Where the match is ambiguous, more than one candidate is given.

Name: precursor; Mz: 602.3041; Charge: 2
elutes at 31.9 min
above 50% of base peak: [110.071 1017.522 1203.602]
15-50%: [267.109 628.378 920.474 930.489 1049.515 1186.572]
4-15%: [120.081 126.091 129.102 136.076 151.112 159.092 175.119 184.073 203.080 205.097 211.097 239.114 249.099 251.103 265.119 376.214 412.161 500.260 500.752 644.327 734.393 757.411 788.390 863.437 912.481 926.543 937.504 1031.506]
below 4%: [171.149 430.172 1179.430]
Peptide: HEYLGRRSW, probability 0.99
Molecular formula: C54H78N18O14
Calculated monoisotopic mass: 1202.5945 Da
Mass error: -0.7 ppm
Matched intensity: 53%
Bond coverage: 4 of 8
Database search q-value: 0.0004
From protein: Calcineurin-binding protein cabin-1 (CABIN1, Q9Y6J0)
Organism: Homo sapiens
Order not fixed by the main ion series: H1-E2, L4-R7
Marked peaks:
110.071 → immonium H
136.076 → immonium Y
159.092 → immonium W
205.097 → y1
239.114 → a2
249.099 → b2-18
267.109 → b2
412.161 → b3-18
430.172 → b3
500.260 → b8^2+
644.327 → y5-17
757.411 → y6-17
912.481 → b7
920.474 → y7-17
937.504 → y7
1049.515 → y8-17
1203.602 → precursor

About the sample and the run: Taxonomy: Homo sapiens. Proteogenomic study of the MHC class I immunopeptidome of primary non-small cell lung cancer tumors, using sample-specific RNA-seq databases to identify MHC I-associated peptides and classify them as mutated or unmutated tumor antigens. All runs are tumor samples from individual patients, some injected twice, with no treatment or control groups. The sample: material: lung tumor tissue; clinical group: non-small cell lung carcinoma; extract: MHC class I immunoprecipitation (W6/32), eluted peptides. No digest: the peptides were measured without adding a protease. Instrument for these spectra: orbitrap.